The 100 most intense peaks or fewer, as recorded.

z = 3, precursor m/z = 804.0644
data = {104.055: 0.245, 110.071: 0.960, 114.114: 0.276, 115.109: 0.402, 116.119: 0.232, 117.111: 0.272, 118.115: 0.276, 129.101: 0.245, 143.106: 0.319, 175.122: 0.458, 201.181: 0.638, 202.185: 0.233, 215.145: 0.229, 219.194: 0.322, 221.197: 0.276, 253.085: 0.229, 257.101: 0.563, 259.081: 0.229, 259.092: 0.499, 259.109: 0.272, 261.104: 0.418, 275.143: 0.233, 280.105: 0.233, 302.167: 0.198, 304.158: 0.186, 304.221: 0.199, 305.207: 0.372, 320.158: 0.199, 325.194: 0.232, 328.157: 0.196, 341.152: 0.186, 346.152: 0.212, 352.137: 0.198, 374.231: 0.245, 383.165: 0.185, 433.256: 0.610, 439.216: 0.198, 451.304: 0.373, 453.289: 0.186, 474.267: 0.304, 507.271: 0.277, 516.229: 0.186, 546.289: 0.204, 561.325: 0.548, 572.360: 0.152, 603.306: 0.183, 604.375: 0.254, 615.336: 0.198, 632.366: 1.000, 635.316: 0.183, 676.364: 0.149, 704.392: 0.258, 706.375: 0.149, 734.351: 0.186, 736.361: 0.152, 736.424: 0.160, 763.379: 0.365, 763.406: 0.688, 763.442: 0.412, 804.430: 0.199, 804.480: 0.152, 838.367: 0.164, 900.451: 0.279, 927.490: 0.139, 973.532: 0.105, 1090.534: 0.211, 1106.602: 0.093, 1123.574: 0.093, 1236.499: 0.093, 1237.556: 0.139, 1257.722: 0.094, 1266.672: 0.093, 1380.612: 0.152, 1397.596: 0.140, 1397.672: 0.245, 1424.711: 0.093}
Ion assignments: 632.366 (b3) | 110.071 (imm. H) | 763.406 (b4) | 561.325 (b2) | 175.122 (y1) | 115.109 (tag reporter) | 474.267 (y4) | 900.451 (b5) | 507.271 (b6²⁺) | 114.114 (tag reporter) | 118.115 (tag reporter) | 117.111 (tag reporter) | 604.375 (a3) | 104.055 (imm. M) | 116.119 (tag reporter) | 1090.534 (y9) | 615.336 (b3-NH3) | 304.158 (y2) | 734.351 (y6) | 603.306 (y5) | 1380.612 (y11-NH3) | 1397.596 (y11)
Proposed sequence: (itraq8)-QQAMHLC(cam)FENLMEGIER
Confidence: 99%
Matched intensity: 38%
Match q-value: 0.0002
Species: Rattus norvegicus
Precursor neutral mass: 2409.171 Da

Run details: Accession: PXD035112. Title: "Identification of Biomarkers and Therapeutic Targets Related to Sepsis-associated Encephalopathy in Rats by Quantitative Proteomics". The analysed material came from Rattus norvegicus. Sample conditions: strain: Sprague-Dawley; material: whole brain tissue; time: 24 h after surgery; mixed groups: cecal ligation and puncture sepsis and sham surgery. Digestion of the proteins employed trypsin. The instrument used was TripleTOF 5600.